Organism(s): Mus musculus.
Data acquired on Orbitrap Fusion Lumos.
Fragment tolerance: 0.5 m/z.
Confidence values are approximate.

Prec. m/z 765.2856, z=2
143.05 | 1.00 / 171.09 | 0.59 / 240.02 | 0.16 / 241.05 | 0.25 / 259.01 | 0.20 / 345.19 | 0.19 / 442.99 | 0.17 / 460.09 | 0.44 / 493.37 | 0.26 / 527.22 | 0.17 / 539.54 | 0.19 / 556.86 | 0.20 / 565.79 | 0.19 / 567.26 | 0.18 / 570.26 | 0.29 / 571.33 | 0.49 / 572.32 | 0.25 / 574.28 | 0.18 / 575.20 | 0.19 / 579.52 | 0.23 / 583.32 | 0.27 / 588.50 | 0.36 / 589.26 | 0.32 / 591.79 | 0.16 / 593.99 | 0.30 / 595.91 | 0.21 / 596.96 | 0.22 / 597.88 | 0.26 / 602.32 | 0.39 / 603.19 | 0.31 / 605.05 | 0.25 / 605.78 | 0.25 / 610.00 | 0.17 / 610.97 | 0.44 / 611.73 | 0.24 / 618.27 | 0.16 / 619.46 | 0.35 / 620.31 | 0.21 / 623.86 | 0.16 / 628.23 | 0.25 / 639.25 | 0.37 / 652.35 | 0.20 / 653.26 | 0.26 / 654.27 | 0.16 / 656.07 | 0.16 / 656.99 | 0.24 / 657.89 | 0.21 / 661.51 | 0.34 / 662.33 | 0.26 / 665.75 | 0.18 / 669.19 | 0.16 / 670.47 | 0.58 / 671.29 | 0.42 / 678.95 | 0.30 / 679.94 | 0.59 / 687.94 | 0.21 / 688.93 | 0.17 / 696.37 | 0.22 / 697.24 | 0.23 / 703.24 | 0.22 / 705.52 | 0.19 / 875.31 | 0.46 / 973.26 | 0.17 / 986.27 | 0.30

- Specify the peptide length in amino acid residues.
  13 amino acid residues.

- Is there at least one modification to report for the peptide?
  Yes, phosphorylation on S11.

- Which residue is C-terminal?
  Lysine (K).

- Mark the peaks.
  442.99: y3+ +S[Phospho]EK | 973.26: y8+ | 171.09: b2+ +AV | 345.19: y3-H3PO4+ | 460.09: y4-H3PO4+ | 669.19: y5-NH3+ | 703.24: y6-H3PO4+ | 875.31: y8-H3PO4+ | 143.05: a2+

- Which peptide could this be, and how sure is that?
  - AVEEQGDDQDS[Phospho]EK (confidence 99%)